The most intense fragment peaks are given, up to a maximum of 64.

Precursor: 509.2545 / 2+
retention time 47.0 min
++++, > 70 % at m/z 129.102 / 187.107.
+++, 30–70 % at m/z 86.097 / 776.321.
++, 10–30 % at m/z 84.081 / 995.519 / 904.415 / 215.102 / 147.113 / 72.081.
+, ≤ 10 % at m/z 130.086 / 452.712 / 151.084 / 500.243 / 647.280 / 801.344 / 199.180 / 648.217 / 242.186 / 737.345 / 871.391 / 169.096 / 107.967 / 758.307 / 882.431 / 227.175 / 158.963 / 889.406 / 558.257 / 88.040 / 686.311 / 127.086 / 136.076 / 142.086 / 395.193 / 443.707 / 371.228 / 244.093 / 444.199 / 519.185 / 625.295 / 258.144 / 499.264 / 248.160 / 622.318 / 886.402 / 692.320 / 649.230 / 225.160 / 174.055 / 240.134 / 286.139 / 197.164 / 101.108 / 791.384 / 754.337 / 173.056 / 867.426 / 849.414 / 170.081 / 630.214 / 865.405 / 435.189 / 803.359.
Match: KLEWYEK plus a sodium ion in place of a proton (+21.982 Da), site not determined - highly likely, 90%
Neutral mass: 1016.494 Da
Marked peaks: y1-H2O 129.102, Imm-L/I 86.097, y5 776.321, Imm-K-NH3 84.081, y1 147.113, y1-NH3 130.086, prec-H2O^2 500.243, y4 647.280, b2 242.186, b6 871.391, y5-H2O 758.307, y6 889.406, Imm-Y 136.076, b3 371.228, b2-NH3 225.160, a1 101.108, int. EWYE[Cation:Na] 630.214

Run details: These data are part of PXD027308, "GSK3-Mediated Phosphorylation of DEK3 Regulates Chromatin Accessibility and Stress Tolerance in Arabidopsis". Origin (species): Arabidopsis thaliana. Experimental condition: material: seedling nuclei; time: 10 days old; treatment: GFP immunoprecipitation; extract: anti-GFP pull-down of cross-linked nuclear extract. Proteins were subjected to digestion with trypsin. Instrument: Q Exactive; fragmentation: HCD.